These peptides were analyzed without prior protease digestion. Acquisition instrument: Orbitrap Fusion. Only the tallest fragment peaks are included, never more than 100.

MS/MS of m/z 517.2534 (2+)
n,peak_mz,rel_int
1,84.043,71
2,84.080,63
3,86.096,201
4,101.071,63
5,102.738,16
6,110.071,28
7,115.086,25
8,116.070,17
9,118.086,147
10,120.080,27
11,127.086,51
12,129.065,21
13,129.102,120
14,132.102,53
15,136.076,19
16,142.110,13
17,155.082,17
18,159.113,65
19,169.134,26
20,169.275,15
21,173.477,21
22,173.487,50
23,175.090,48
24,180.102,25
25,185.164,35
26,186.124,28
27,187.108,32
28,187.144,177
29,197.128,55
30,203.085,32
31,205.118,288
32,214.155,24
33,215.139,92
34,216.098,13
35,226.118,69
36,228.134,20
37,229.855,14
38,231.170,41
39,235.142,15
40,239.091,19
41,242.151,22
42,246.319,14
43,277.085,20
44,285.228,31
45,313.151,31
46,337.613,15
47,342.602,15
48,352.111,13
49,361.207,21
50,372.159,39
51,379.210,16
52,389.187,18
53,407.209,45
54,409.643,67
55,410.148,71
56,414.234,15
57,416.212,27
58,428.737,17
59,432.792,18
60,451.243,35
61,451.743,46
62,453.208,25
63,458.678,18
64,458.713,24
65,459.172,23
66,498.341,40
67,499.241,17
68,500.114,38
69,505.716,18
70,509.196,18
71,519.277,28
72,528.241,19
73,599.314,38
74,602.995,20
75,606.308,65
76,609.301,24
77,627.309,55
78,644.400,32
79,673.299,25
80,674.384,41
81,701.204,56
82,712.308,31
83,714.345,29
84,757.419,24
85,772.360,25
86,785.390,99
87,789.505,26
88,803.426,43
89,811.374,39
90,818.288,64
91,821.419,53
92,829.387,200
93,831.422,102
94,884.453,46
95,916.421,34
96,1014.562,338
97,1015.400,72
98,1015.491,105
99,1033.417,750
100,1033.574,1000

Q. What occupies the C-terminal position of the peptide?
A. Valine, written V.

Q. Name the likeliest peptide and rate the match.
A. AMPQSGTGVSV (confidence 99%)

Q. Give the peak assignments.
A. [(205.118, "y2"), (829.387, "b9"), (118.086, "y1"), (831.422, "y9"), (84.043, "Imm-Q-17"), (606.308, "y7"), (101.071, "Imm-Q"), (175.090, "a2"), (811.374, "b9-18"), (916.421, "b10"), (203.085, "b2"), (187.108, "y2-18"), (712.308, "b8-18"), (519.277, "y6"), (673.299, "b7"), (361.207, "y4")]

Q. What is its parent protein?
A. 26S proteasome non-ATPase regulatory subunit 14 (PSMD14, O00487), residues 74 to 84.

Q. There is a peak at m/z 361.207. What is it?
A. The peak at m/z 361.207 is y4: the last 4 residues (GVSV), charge 1+.

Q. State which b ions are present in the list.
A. b2, b7, b9 and b10.

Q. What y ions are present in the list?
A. y1, y2, y4, y6, y7 and y9.